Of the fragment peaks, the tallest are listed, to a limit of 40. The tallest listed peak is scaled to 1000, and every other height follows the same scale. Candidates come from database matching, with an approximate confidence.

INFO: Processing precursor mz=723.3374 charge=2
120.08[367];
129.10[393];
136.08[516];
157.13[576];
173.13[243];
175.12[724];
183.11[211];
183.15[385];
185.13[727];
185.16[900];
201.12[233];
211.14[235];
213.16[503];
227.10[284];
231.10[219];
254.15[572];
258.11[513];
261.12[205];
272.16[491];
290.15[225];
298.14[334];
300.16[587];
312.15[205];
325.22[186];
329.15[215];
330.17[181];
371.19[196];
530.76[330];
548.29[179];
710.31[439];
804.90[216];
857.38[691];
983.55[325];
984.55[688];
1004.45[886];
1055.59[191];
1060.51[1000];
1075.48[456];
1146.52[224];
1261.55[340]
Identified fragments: 175.12: y1 +R, 290.15: y2 +D, 710.31: y5 +YQE, 857.38: y6 +F, 1004.45: y7 +F, 1075.48: y8 +A, 1146.52: y9 +A, 1261.55: y10 +D, 185.13: b2 +LA, 300.16: b3 +D, 371.19: b4 +A, 157.13: a2, 272.16: a3, 258.11: internal-QE, 329.15: internal-ADAA, 120.08: Imm-F, 136.08: Imm-Y
Assignment: LADAAFFYQEDR (prob. 0.99)
Modified residues: none
Precursor mass error: -1.4 ppm
Matched intensity: 50%
Backbone bonds with an ion: 8 of 11
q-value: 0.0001
Precursor neutral mass: 1444.660 Da
Stretches of unproven order: L1-A2, Y8-E10

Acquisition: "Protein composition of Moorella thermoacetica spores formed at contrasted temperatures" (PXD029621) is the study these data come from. Biological source: Moorella thermoacetica ATCC 39073. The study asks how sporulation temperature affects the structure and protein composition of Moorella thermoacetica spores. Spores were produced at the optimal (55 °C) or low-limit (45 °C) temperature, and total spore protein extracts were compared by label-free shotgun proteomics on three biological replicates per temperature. Sample conditions: strain: ATCC 39073; material: spores; treatment: sporulation at 55 °C; medium: meat liver agar; extract: total spore protein extract. The proteins were cleaved with trypsin. Run on Exactive Plus, fragmented with HCD.